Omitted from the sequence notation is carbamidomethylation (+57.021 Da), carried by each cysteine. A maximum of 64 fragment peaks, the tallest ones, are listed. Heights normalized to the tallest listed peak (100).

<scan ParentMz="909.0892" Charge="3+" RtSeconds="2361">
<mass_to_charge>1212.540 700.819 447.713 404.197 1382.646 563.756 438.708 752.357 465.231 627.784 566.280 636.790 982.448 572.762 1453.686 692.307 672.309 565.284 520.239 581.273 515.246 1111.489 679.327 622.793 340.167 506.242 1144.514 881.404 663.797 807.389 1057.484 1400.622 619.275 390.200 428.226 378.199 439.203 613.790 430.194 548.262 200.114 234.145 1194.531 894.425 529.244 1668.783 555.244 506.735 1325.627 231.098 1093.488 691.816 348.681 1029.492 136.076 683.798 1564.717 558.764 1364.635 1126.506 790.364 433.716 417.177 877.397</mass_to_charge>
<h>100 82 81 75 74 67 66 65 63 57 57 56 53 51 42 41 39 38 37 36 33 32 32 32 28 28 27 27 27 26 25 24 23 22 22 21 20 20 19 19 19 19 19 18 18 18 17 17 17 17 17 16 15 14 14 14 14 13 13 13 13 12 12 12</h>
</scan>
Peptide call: [Carbamyl]-RVEHNQSYSQAGITETEWTSGSSK [99%]
Theoretical neutral mass: 2724.2376 Da; Precursor mass error: +3.0 ppm; Protein: Lamina-associated polypeptide 2, isoforms beta/gamma (TMPO, P42167); Residues: 216-239; Observed mass: 2724.246 Da
Peak identities:
136.076,Imm-Y
200.114,b1+
231.098,TE internal
234.145,y2+
340.167,b5++
378.199,y4+
404.197,b6++
417.177,TEW internal
428.226,b3+
438.708,b7-H2O++
439.203,b7-NH3++
447.713,b7++
465.231,y5+
520.239,b8-H2O++
529.244,b8++
548.262,b4-NH3+
563.756,b9-H2O++
565.284,b4+
566.280,y6+
572.762,b9++
627.784,b10-H2O++
636.790,b10++
663.797,b11-NH3++
672.309,b11++
679.327,b5+
692.307,b12-NH3++
700.819,b12++
752.357,y7+
790.364,b6-NH3+
807.389,b6+
877.397,b7-NH3+
881.404,y8+
894.425,b7+
982.448,y9+
1029.492,a8+
1057.484,b8+
1093.488,y10-H2O+
1111.489,y10+
1126.506,b9-H2O+
1144.514,b9+
1194.531,y11-H2O+
1212.540,y11+
1325.627,y12+
1364.635,y13-H2O+
1382.646,y13+
1400.622,b12+
1453.686,y14+
1564.717,y15-NH3+
1668.783,y16+

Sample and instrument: Sample organism: Homo sapiens. Sample details: clinical group: histologically normal; time: adult; material: CD4+ T cells; extract: basic reversed-phase peptide fractionation; method: basic reversed-phase fractionation, LTQ Orbitrap Elite; fraction: 19. Cleaved with trypsin. Ions fragmented via HCD.